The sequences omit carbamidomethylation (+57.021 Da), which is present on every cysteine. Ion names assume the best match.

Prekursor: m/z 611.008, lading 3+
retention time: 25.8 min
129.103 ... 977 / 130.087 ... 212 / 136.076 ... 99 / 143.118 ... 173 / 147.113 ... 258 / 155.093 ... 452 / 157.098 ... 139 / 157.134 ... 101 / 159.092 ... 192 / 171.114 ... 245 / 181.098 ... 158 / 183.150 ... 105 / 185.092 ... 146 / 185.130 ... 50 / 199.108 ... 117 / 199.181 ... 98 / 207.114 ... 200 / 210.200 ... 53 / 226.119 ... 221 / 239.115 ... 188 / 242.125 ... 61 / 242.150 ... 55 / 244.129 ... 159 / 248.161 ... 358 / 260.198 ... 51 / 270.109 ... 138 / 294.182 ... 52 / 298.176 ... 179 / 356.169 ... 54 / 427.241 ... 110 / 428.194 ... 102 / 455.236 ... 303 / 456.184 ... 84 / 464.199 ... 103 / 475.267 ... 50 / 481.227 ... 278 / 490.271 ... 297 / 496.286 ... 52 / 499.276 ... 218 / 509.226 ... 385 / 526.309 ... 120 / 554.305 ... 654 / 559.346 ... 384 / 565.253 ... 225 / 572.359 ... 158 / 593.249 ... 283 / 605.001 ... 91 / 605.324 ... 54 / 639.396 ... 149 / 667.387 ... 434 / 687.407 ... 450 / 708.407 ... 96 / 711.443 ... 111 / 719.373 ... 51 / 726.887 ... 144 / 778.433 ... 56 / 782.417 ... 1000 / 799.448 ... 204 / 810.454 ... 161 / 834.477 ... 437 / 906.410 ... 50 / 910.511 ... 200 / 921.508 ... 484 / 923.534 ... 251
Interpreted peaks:
mz,ion
129.103,y1-18
130.087,y1-17
147.113,y1
171.114,int(PT-28)
181.098,int(PT-18)
199.108,int(PT)
226.119,int(GAP)
242.125,b2
244.129,int(DK)
248.161,y2
356.169,b3
427.241,a4
455.236,b4
490.271,b9-18^2
499.276,b9^2
526.309,a5
554.305,b5
559.346,y5
605.001,parent-18^3
639.396,a6
667.387,b6
687.407,y7
726.887,b14-18^2
782.417,b7
834.477,y8
910.511,b8
921.508,y9
Best candidate: [+27.9949]-GRNVVLDKSFGAPTITK (confidence 80%)

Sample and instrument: The protease used was trypsin. Which instrument and fragmentation? Q Exactive and HCD.